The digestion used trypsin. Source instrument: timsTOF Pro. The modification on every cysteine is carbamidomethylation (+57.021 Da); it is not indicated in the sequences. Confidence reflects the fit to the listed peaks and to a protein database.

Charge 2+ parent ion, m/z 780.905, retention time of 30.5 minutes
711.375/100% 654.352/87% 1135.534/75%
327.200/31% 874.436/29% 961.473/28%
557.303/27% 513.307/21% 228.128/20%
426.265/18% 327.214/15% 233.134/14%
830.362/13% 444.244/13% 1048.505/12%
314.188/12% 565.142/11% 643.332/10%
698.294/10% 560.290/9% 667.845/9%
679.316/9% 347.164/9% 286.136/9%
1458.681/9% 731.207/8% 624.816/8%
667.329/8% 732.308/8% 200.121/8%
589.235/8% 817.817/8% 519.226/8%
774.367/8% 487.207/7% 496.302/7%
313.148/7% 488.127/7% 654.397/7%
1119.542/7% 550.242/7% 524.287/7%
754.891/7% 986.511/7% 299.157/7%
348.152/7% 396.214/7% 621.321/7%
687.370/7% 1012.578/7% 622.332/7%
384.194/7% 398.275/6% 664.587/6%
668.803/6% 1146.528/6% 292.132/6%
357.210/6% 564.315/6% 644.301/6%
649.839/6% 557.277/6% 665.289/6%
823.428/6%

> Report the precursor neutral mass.
In daltons, 1559.795, from (m/z − 1.00728) × 2.

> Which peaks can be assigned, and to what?
- y7, 711.375
- y6, 654.352
- y11, 1135.534
- b3, 327.200
- y8, 874.436
- y9, 961.473
- y5, 557.303
- b5, 513.307
- b4, 426.265
- y10, 1048.505
- y3, 347.164
- int(IDG), 286.136
- y13 2+, 667.329
- b10-H2O, 986.511
- b7, 687.370
- a4, 398.275

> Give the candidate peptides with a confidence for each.
1. INVVSSSYGPPIDGR	0.99

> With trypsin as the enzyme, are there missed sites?
Count: 0.

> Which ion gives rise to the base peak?
That peak, m/z 711.375, is y7: the last 7 residues (GPPIDGR), charge 1+.

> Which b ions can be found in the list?
b3, b4, b5 and b7.